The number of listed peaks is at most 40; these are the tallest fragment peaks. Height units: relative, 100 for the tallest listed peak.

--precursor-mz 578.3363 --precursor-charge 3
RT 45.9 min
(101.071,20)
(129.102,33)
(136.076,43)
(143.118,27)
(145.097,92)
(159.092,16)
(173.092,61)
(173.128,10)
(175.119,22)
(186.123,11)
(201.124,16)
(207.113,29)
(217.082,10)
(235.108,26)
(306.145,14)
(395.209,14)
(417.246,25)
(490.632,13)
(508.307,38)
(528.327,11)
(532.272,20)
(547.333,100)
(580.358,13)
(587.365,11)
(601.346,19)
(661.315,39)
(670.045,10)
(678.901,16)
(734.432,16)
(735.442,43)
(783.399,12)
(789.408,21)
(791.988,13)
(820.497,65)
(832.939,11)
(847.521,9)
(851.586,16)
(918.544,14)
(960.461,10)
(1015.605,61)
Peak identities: 136.076 = Y immonium; 159.092 = W immonium; 175.119 = y1; 207.113 = a2; 235.108 = b2; 306.145 = b3; 508.307 = y9 2+; 587.365 = y5; 601.346 = y10 2+; 734.432 = y6; 847.521 = y7; 918.544 = y8; 1015.605 = y9
Top hit: YAAILWPALFGINKR (almost certain)
PTMs: none | Molecular formula: C85H129N21O18 | Theoretical neutral mass: 1731.9824 Da | Mass error: +2.7 ppm | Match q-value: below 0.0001 | Protein: 4-alpha-glucanotransferase (Amuc_1621, B2ULZ7) | Position in protein: 525-539 | Species: Akkermansia muciniphila | Residues the ladder does not order: Y1-A2, G11-K14

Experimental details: The sample analysed here came from Akkermansia muciniphila ATCC BAA-835. Sample details: strain: MucT (ATCC BAA-835); material: cells; medium: basal medium; treatment: vehicle control; time: 21 h. Digestion: trypsin. Instrument and fragmentation method: Orbitrap Exploris 480, HCD.